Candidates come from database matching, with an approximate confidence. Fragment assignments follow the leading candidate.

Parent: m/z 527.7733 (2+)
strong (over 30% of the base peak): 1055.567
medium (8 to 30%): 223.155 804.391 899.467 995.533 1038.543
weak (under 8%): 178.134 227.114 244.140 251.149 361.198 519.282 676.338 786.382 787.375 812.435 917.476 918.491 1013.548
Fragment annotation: 676.338 is y6; 804.391 is y7 +Q; 917.476 is y8 +I; 251.149 is b2 +HI; 786.382 is y7-H2O; 787.375 is y7-NH3; 899.467 is y8-H2O; 361.198 is b3-H2O; 223.155 is a2
Top candidate: HIQSAQSQR (90%)
Modifications: none
Chemical formula: C42H71N17O15
Monoisotopic mass: 1053.5316 Da
Mass error: +0.5 ppm
Bond coverage: 3 of 8
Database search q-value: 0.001
Neutral mass: 1053.532 Da

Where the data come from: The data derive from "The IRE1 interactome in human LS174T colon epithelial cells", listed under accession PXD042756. Sample from Homo sapiens. Experimental condition: strain: LS174T; material: colon epithelial cell line. The proteins had been digested by trypsin. Source instrument: Q Exactive. Charge deconvolution was applied to those fragments whose charge was readable.